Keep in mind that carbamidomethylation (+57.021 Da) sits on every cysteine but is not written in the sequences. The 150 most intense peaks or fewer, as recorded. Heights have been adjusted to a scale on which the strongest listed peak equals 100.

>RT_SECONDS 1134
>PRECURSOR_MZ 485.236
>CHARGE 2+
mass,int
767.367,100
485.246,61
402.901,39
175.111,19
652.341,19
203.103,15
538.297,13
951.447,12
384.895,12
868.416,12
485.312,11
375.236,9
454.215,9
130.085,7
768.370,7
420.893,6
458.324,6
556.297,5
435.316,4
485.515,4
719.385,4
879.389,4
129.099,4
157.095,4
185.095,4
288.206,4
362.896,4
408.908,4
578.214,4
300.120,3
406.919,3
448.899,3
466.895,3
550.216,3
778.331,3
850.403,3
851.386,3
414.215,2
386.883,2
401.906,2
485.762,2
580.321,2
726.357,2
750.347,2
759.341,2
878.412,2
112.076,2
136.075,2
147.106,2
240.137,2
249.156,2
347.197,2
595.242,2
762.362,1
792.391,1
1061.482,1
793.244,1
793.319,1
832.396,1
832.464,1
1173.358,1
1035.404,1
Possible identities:
- TTDNYSLR - 0.99
Modifications: none
Elemental formula: C40H64N12O16
Monoisotopic mass: 968.4563 Da
Matched intensity: 48%
Bond coverage: 6 of 7
Residues the ladder does not order: L7-R8
Annotation: 136.08: imm(Y), 175.11: a2, 185.10: b2-H2O, 203.10: b2, 288.21: y2, 300.12: b3-H2O, 375.24: y3, 538.30: y4, 578.21: b5-NH3, 595.24: b5, 652.34: y5, 750.35: y6-NH3, 767.37: y6, 768.37: y6 isotope, 778.33: b7-NH3, 850.40: y7-H2O, 851.39: y7-NH3, 868.42: y7

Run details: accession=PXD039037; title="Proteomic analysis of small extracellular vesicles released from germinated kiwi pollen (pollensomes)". Taxon: Actinidia chinensis. Extracellular vesicles (pollensomes) were isolated from the medium of kiwi pollen germinated in vitro and profiled by proteomics. The aim was to characterise the vesicle proteome and its markers such as ALIX homolog. EVs pelleted by ultracentrifugation (100000 g) from germination medium, lysed in RIPA, S-trap trypsin digestion, RP-HPLC (C18 microflow) on TripleTOF 6600+, data-dependent acquisition (Top 30). Sample conditions: material: extracellular vesicles from pollen; treatment: germinated pollen; medium: germination medium (10% sucrose, boric acid, calcium nitrate). Proteins were subjected to digestion with trypsin. Data acquired on TripleTOF 6600.